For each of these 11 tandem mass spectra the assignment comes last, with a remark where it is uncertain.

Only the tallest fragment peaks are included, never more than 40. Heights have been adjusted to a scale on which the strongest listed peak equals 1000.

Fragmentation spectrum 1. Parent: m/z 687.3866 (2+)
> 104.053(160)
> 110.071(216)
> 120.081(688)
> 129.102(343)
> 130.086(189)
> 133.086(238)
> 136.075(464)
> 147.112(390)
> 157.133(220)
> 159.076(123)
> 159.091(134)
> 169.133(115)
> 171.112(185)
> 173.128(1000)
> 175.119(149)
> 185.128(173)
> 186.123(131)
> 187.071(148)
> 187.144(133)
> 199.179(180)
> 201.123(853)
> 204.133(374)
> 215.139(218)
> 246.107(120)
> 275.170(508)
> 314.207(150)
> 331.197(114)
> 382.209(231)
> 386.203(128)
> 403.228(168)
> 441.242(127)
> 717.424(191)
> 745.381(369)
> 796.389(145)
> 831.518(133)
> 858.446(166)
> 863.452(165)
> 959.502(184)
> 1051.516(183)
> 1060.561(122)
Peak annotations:
147.112  y1 +K
204.133  y2 +G
275.170  y3 +A
403.228  y4 +Q
745.381  y7 +QN(+0.98)V
1060.561  y10 +TTI
201.123  b2 +SL
314.207  b3 +L
129.102  y1-H2O
130.086  y1-NH3
186.123  y2-H2O
386.203  y4-NH3
173.128  a2
187.144  int. LT-CO
215.139  int. LT
Proposed peptides:
  SLLTTIQN(+0.98)VQAGK - about even, 50%
  SLLTTIQ(+0.98)NVQAGK - about even, 45%

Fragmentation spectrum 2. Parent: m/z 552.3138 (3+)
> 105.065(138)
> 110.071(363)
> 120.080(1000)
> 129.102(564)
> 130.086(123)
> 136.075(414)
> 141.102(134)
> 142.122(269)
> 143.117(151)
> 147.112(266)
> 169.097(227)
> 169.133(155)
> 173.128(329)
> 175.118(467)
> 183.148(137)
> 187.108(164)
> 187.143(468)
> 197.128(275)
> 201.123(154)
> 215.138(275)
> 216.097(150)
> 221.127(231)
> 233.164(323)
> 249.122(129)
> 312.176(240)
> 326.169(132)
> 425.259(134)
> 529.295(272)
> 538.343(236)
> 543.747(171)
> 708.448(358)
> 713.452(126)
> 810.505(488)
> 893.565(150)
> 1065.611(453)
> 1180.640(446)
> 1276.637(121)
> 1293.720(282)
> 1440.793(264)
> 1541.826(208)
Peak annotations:
175.118  y1 +R
312.176  y2 +H
425.259  y3 +L
538.343  y4 +L
708.448  y6 +GI
893.565  y7 +K(+57.02)
1065.611  y9 +GD
1180.640  y10 +D
1293.720  y11 +I
1440.793  y12 +F
1541.826  y13 +T
215.138  b2 +IT
197.128  b2-H2O
187.143  a2
221.127  int. TF-CO
249.122  int. TF
110.071  immonium H
120.080  immonium F
Proposed peptides:
  ITFIDGDK(+57.02)GILLHR - more likely than not, 75%

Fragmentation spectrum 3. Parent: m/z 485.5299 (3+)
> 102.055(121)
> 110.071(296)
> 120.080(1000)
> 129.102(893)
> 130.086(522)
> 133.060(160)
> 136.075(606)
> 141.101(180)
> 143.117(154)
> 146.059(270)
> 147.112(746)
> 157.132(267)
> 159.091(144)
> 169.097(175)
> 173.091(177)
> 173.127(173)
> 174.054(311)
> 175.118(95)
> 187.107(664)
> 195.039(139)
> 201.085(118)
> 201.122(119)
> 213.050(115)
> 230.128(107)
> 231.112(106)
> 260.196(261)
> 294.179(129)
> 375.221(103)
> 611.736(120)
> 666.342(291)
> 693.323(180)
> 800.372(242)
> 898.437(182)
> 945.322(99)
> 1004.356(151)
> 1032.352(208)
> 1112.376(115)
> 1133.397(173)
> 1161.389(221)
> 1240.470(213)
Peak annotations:
147.112  y1 +K
294.179  y2 +F
1240.470  y10
1032.352  b9
1161.389  b10 +E
129.102  y1-H2O
130.086  y1-NH3
611.736  y10-H2O²⁺
187.107  a2
1004.356  a9
1133.397  a10
173.127  int. VT-CO
201.122  int. VT
102.055  immonium E
120.080  immonium F
136.075  immonium Y
Proposed peptides:
  DVTNAYNSEEFK plus a calcium ion in place of two protons (+37.947 Da), site not determined - about even, 40%

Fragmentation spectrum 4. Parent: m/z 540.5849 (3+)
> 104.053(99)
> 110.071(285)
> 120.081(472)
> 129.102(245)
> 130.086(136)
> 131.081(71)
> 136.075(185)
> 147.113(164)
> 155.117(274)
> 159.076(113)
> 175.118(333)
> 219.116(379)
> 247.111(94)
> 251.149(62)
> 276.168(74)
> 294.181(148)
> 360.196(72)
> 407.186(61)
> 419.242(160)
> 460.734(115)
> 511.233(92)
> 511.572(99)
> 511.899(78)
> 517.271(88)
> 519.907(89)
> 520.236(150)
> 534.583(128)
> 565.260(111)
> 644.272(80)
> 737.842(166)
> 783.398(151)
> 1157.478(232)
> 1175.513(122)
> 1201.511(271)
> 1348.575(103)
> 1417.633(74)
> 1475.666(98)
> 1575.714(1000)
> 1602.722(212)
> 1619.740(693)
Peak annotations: no assignments
Proposed peptides: no confident match

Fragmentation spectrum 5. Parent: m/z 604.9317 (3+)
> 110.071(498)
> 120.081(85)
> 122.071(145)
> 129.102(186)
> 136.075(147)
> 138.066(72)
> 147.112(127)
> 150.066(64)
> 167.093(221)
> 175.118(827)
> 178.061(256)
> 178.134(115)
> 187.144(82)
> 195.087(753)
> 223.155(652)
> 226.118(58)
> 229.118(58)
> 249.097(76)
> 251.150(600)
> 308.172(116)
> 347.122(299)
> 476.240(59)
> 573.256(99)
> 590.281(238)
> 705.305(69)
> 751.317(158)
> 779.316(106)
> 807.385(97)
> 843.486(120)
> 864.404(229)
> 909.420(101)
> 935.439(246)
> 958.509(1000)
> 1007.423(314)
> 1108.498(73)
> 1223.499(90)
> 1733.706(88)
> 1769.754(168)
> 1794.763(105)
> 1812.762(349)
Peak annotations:
175.118  y1 +R
476.240  y4 +VSD
590.281  y5 +N
705.305  y6 +D
195.087  b2 +GH
308.172  b3 +L
1007.423  b9
1223.499  b11 +TD
573.256  y5-NH3
167.093  a2
110.071  immonium H
136.075  immonium Y
Proposed peptides:
  GHLYAAQIDTDNVSDR and a calcium ion in place of two protons (+37.947 Da), position not fixed by the fragments - about even, 40%

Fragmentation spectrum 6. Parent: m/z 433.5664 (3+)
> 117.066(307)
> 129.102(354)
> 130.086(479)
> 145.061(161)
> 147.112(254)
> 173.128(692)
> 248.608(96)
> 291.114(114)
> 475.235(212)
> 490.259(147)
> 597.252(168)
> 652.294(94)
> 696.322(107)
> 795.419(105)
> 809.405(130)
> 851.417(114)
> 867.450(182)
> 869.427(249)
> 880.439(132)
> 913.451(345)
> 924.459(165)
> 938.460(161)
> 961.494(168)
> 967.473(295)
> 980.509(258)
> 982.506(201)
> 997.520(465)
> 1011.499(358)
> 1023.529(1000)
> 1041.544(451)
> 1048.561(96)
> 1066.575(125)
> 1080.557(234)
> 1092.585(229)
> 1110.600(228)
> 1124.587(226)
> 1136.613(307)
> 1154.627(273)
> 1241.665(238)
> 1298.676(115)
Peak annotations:
147.112  y1 +K
1041.544  y9
1154.627  y10 +I
1241.665  y11 +S
145.061  b2 +GS
938.460  b9
129.102  y1-H2O
130.086  y1-NH3
924.459  y8-H2O
1023.529  y9-H2O
1136.613  y10-H2O
117.066  a2
1298.676  p
Proposed peptides:
  GSIVETVLTTLK + a calcium ion in place of two protons (+37.947 Da) (site open) - less likely, 30%

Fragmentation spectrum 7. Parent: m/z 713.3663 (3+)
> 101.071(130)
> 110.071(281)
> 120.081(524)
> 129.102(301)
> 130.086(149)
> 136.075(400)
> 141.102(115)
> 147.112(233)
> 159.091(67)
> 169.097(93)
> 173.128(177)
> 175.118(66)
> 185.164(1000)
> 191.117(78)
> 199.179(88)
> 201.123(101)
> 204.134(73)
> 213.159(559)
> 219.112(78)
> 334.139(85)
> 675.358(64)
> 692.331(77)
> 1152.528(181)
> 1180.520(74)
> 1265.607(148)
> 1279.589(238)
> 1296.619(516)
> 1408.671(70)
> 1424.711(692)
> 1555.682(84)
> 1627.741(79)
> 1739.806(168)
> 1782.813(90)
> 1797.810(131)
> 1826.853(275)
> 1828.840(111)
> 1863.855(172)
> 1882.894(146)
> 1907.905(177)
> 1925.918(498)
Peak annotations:
147.112  y1 +K
204.134  y2 +G
675.358  y7
1555.682  y15
1739.806  y17 +LA
1826.853  y18 +S
1925.918  y19 +V
213.159  b2 +LV
1180.520  b11
129.102  y1-H2O
130.086  y1-NH3
1907.905  y19-H2O
185.164  a2
1152.528  a11
141.102  int. AP-CO
169.097  int. AP
173.128  int. SL-CO
201.123  int. SL
110.071  immonium H
136.075  immonium Y
Proposed peptides:
  LVVSLAGDYSHIVAPATTTGK + a calcium ion in place of two protons (+37.947 Da) (site open) - about even, 40%

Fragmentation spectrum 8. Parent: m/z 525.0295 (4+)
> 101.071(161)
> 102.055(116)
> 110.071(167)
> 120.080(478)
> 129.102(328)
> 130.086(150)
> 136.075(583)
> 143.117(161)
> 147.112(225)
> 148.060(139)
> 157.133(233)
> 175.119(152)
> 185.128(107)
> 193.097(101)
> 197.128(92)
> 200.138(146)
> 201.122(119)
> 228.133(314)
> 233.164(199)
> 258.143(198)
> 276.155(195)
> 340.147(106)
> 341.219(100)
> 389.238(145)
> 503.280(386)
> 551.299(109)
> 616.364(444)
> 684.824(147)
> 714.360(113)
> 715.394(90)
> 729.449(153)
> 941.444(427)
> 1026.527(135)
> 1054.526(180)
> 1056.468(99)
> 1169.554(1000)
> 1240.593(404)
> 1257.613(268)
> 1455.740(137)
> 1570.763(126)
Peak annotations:
147.112  y1 +K
276.155  y2 +E
389.238  y3 +L
503.280  y4 +N
616.364  y5 +I
729.449  y6 +I
941.444  b7
1054.526  b8 +L
1169.554  b9 +D
1240.593  b10 +A
684.824  b11²⁺ +Q
129.102  y1-H2O
130.086  y1-NH3
258.143  y2-H2O
233.164  a2
1026.527  a8
200.138  int. IN-CO
228.133  int. IN
341.219  int. IIN
101.071  immonium Q
102.055  immonium E
110.071  immonium H
120.080  immonium F
Proposed peptides:
  LFDK(+57.02)HNELDAQIINLEK - about even, 55%
  LFDKH(+57.02)NELDAQIINLEK - less likely, 10%

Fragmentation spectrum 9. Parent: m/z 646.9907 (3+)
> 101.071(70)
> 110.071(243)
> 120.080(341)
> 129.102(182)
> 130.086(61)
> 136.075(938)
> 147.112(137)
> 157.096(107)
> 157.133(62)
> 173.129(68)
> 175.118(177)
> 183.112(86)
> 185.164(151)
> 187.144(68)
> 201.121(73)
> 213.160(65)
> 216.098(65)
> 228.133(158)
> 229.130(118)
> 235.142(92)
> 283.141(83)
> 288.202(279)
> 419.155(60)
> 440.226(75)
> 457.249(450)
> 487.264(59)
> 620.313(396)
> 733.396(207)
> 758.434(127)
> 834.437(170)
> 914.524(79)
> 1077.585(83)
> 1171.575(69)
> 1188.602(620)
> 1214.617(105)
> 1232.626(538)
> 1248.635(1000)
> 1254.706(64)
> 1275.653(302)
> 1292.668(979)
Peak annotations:
175.118  y1 +R
457.249  y4 +PGQ
229.130  y4²⁺
620.313  y5 +Y
733.396  y6 +I
834.437  y7 +T
157.096  b2 +VG
228.133  b3 +A
440.226  y4-NH3
129.102  a2
283.141  int. PGQ
101.071  immonium Q
136.075  immonium Y
Proposed peptides:
  VGALN(+0.98)GLDSNYTIYPGQR - more likely than not, 75%
  VGALNGLDSN(+0.98)YTIYPGQR - less likely, 10%

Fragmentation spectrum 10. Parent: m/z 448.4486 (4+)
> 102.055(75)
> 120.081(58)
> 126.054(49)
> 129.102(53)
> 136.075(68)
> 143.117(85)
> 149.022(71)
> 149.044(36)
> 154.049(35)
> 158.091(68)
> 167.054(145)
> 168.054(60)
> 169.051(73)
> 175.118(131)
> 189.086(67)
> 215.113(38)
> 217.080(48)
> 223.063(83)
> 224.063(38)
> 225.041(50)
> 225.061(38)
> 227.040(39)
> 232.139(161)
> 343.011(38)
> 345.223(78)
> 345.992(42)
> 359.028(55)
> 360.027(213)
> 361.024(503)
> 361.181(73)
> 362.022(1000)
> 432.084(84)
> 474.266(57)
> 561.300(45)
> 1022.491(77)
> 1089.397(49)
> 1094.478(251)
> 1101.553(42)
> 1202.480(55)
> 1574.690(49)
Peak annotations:
175.118  y1 +R
232.139  y2 +G
361.181  y3 +E
561.300  y5 +LS
1574.690  y13
217.080  b2 +SE
158.091  y1-NH3
215.113  y2-NH3
189.086  a2
102.055  immonium E
136.075  immonium Y
Proposed peptides:
  SEDENDYLLLLSEGR, carrying a calcium ion in place of two protons (+37.947 Da) at an undetermined site - about even, 40%

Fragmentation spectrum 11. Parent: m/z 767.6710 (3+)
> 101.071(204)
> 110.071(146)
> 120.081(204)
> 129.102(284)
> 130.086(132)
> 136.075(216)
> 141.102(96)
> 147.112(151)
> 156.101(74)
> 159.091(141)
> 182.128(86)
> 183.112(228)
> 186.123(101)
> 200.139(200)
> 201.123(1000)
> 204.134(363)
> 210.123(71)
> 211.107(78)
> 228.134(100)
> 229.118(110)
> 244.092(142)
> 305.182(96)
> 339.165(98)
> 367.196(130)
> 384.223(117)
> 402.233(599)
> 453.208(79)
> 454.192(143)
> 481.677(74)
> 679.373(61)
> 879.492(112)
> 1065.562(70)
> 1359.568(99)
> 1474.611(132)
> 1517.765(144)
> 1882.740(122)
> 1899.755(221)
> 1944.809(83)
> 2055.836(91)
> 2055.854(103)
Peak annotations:
147.112  y1 +K
204.134  y2 +G
305.182  y3 +T
402.233  y4 +P
1944.809  y17
229.118  b2 +DI
481.677  b8²⁺
1359.568  b12
1474.611  b13 +D
1899.755  b16 +YFD
129.102  y1-H2O
130.086  y1-NH3
186.123  y2-H2O
384.223  y4-H2O
2055.854  y18-NH3
211.107  b2-H2O
339.165  b3-H2O
454.192  b4-H2O
1882.740  b16-NH3
201.123  a2
244.092  int. QD
453.208  int. DTHV
101.071  immonium Q
110.071  immonium H
120.081  immonium F
136.075  immonium Y
Proposed peptides:
  DIQDTHVDLLGNDYFDPTGK, carrying a calcium ion in place of two protons (+37.947 Da) at an undetermined site - about even, 40%

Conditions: Proteins were proteolysed with trypsin. For these measurements the instrument was Q Exactive. Fragment peaks have been charge-reduced to 1+ wherever their charge could be determined.